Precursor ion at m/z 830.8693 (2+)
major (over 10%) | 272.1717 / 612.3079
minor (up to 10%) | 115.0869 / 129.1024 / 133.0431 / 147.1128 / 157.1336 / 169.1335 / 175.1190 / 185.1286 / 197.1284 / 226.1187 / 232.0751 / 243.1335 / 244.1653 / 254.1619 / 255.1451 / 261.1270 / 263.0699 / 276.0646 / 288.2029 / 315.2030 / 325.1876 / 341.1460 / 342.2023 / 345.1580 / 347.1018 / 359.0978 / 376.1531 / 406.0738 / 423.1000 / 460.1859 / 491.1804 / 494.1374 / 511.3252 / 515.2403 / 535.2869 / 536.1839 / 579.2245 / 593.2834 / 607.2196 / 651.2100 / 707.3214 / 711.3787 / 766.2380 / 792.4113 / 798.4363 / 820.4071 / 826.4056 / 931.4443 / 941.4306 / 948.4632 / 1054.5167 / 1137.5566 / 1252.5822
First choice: IAC[Carbamidomethyl]DM[Oxidation]LDDVPAGDPR
Estimated probability: 0.99
PTMs: carbamidomethylation on C3 and oxidation on M5; Molecular formula: C67H109N19O26S2; Mass error: +0.5 ppm; Explained intensity: 82%; Backbone bonds with an ion: 10 of 14
Matched peaks: [(133.04, "imm C(cam)"), (157.13, "a2"), (169.13, "internal-VP-CO"), (175.12, "y1"), (185.13, "b2"), (197.13, "internal-VP"), (226.12, "internal-PAG"), (232.08, "internal-AC[Carbamidomethyl]"), (254.16, "y2-H2O"), (255.15, "y2-NH3"), (261.13, "internal-M[Oxidation]L"), (263.07, "internal-DM[Oxidation]"), (272.17, "y2"), (276.06, "internal-C[Carbamidomethyl]D"), (325.19, "internal-VPAG"), (341.15, "internal-PAGD"), (345.16, "b3"), (347.10, "internal-AC[Carbamidomethyl]D"), (376.15, "internal-DM[Oxidation]L"), (423.10, "internal-C[Carbamidomethyl]DM[Oxidation]"), (460.19, "b4"), (491.18, "internal-DM[Oxidation]LD"), (494.14, "internal-AC[Carbamidomethyl]DM[Oxidation]"), (536.18, "internal-C[Carbamidomethyl]DM[Oxidation]L"), (579.22, "a5"), (607.22, "b5"), (612.31, "y6"), (711.38, "y7"), (826.41, "y8"), (941.43, "y9"), (1054.52, "y10"), (1137.56, "y11-CH4SO"), (1252.58, "y12-CH4SO")]

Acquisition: The study covers Spodoptera frugiperda and Trichoplusia ni. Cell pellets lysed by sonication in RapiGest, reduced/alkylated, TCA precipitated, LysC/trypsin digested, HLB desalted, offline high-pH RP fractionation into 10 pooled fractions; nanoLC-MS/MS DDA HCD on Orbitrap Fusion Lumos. Sample conditions: strain: Sf21; material: cells; extract: tryptic peptides, high pH reversed-phase prefractionated; method: MaxQuant Andromeda peak list, HCD FTMS. Proteins were digested with trypsin. Peaks come from MaxQuant's processed lists, in which most multiply charged fragments are given as 1+.